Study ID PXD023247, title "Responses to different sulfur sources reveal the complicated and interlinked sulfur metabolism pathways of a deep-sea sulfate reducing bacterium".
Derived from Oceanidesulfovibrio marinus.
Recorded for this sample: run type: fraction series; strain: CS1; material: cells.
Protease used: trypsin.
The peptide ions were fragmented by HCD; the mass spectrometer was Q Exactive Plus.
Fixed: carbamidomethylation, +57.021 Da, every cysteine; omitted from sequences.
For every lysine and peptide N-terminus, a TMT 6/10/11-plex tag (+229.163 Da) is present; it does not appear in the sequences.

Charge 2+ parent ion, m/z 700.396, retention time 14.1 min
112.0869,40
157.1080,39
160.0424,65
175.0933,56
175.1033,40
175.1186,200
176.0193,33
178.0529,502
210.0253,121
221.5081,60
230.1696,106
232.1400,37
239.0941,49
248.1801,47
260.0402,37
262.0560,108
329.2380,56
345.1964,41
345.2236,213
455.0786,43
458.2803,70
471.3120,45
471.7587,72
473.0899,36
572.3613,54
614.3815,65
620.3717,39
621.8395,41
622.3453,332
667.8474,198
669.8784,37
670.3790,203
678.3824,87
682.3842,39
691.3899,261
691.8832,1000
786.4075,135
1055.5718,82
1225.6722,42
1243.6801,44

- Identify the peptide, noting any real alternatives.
  VERPGTGELGR [very high]

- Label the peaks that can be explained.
  112.0869: immonium R-NH3
157.1080: y1-H2O
175.1186: y1
230.1696: tag ion
232.1400: y2
329.2380: b1
345.2236: y3
458.2803: b2
471.7587: y9 2+
614.3815: b3
691.3899: parent-H2O 2+
691.8832: parent-NH3 2+
786.4075: y8
1055.5718: b8
1225.6722: b10

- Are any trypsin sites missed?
  There are none.

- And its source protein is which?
  CoA transferase (DQK91_08025, A0A6P1ZKA2), residues 37 to 47.